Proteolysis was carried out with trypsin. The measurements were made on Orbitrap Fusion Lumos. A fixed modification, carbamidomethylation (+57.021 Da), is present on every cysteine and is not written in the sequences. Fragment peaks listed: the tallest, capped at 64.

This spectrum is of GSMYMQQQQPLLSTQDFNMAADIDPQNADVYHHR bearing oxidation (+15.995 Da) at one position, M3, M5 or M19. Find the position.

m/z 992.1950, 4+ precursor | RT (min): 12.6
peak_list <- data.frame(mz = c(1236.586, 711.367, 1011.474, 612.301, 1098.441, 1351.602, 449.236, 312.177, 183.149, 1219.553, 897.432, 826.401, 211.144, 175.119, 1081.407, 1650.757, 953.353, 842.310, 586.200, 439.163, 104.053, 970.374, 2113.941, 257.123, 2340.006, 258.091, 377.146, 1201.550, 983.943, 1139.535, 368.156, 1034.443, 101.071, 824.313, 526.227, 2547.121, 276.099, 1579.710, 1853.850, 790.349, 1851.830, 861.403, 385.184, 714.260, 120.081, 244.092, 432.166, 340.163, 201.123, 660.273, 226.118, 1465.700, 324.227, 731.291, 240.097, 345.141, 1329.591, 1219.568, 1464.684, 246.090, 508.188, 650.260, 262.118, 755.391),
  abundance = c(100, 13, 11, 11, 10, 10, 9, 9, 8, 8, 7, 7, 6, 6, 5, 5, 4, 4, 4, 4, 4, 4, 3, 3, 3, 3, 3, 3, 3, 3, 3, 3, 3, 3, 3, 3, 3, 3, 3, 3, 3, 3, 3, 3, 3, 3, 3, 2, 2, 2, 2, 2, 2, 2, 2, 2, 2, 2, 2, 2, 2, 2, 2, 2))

The modified residue is M5: GSMYM[Oxidation]QQQQPLLSTQDFNMAADIDPQNADVYHHR. For b3 at 276.099 and b4 at 439.163, M5 gives a match and placement on M3 gives none. Putting the modification on M5 matches b5 at 586.200, b7 at 842.310 and b9 at 1098.441; putting it on M19 does not.

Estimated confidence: almost certain, 99%
Peak annotations: immonium Q 101.07, immonium M 104.05, immonium F 120.08, y1 175.12, internal PL-CO 183.15, internal LS 201.12, internal PL 211.14, internal QP 226.12, internal QD 244.09, internal NM 246.09, internal QQ 257.12, b3-H2O 258.09, internal FN 262.12, b3 276.10, y2 312.18, internal PLL 324.23, internal PQN 340.16, internal TQD 345.14, internal DFN 377.15, internal QQQ 385.18, b4 439.16, y3 449.24, internal DFNM 508.19, internal PQNAD 526.23, b5 586.20, y4 612.30, b6-CH4SO 650.26, y5 711.37, b6 714.26, b7-H2O 824.31, y6 826.40, b7 842.31, y15^2 861.40, y7 897.43, b8-NH3 953.35, b8 970.37, y17^2 983.94, y8 1011.47, b9-NH3 1081.41, b9 1098.44, y9 1139.54, y10-NH3 1219.55, y10 1236.59, y23^2 1329.59, y11 1351.60, y12 1464.68, y12 M+1 1465.70, y13 1579.71, y14 1650.76, b18 2113.94, y20-NH3 2340.01